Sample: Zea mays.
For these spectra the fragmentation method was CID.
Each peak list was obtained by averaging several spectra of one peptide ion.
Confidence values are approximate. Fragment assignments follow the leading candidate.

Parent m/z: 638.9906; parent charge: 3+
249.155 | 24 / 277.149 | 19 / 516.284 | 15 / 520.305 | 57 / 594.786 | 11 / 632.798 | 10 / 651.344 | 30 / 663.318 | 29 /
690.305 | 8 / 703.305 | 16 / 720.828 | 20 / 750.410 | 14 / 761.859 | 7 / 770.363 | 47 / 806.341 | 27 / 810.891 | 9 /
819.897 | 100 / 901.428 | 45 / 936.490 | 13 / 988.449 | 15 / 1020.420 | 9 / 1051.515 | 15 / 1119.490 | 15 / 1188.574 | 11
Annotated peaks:
mz,ion
520.305,y4
651.344,y5 +M
750.410,y6 +V
936.490,y7 +W
1051.515,y8 +D
1188.574,y9 +H
594.786,y9 2+
663.318,y10 2+ +H
720.828,y11 2+ +D
770.363,y12 2+ +V
819.897,y13 2+ +V
901.428,y14 2+ +Y
277.149,b2 +LY
632.798,b10 2+
761.859,y12-NH3 2+
810.891,y13-H2O 2+
249.155,a2
Possible peptides:
#1 LYVVDHHDWVMPYLK (prob. 99%)
Mods: none | Monoisotopic mass: 1913.9498 Da | Bonds covered: 11 of 14 | Residues the ladder does not order: P12-K15